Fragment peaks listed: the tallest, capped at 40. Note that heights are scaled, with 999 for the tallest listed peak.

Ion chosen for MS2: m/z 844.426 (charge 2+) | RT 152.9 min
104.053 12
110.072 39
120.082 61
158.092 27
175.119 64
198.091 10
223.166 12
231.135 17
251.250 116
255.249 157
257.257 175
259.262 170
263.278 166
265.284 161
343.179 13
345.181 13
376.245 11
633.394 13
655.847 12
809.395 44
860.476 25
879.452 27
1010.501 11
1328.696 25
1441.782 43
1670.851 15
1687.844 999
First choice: [TMTpro]-ASGIMDMLFQDR
Certainty: 90%
Alternatives: n/a
Modifications: a TMTpro tag on the N-terminus
Molecular formula: C66[13C]7H119N17[15N]2O22S2
Backbone bonds with an ion: 5 of 11
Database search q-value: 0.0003
Order not fixed by the main ion series: S2-I4, M5-D6, L8-D11
Annotation: 104.053 -> imm(M), 120.082 -> imm(F), 158.092 -> y1-NH3, 175.119 -> y1, 376.245 -> b1, 633.394 -> b4, 809.395 -> y6, 879.452 -> b6, 1010.501 -> b7, 1687.844 -> prec

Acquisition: Sample origin: Cricetulus griseus. The sample: run type: fraction series; strain: CHO-K1 GS; material: cells; extract: tryptic peptides, high pH reversed-phase fraction; fraction: fraction 3. Enzyme used for proteolysis: trypsin. The instrument used was timsTOF Pro.